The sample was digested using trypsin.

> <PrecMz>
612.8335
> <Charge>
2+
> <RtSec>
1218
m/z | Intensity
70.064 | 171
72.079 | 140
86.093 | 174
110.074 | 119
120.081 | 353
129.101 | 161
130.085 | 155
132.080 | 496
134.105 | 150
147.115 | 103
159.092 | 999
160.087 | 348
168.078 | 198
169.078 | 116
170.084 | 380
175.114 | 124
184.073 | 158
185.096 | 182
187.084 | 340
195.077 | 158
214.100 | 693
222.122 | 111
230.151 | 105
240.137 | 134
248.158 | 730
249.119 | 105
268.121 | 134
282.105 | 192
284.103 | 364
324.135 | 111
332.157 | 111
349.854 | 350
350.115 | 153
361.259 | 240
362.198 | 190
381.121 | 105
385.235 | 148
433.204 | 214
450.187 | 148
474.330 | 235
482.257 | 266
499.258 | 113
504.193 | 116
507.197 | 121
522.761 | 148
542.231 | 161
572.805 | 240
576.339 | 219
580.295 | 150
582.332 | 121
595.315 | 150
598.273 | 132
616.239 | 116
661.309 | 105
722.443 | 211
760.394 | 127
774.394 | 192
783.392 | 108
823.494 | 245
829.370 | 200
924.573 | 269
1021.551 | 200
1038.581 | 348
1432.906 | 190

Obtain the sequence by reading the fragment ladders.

The 2+ precursor ion, m/z 612.8335, has neutral mass 1223.652 Da.

y ladder, starting at 19.018 for water plus a proton, read from the C-terminus:
y1 147.115: +128.097 = K
y2 248.158: +101.043 = T
y3 361.259: +113.101 = L/I
y4 474.330: +113.071 = L/I
y6 722.443: +248.113 = a gap consistent with F + T
y7 823.494: +101.051 = T
y9 1038.581: +215.087 = a gap consistent with N + T, or Q + S
Remaining mass between the last y ion and MH+: 186.08 = W

Together the steps give W{215.087}T{248.113}LLTK, with each open stretch written as its mass. L is written for L/I.

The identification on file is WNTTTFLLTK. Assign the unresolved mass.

215.087 Da is NT, whose residues add up to 215.091.
248.113 Da is TF, whose residues add up to 248.116.
Its calculated mass is 1223.655 Da, and the precursor gives 1223.652.

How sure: secure, 99%
Labelled peaks:
imm. W 159.092
y2 248.158
b2-NH3 284.103
imm. F 120.081
y9 1038.581
y8 924.573
y7 823.494
y3 361.259
y4 474.330
y6 722.443
y9-NH3 1021.551
y1-H2O 129.101
y1-NH3 130.085
y2-H2O 230.151
y1 147.115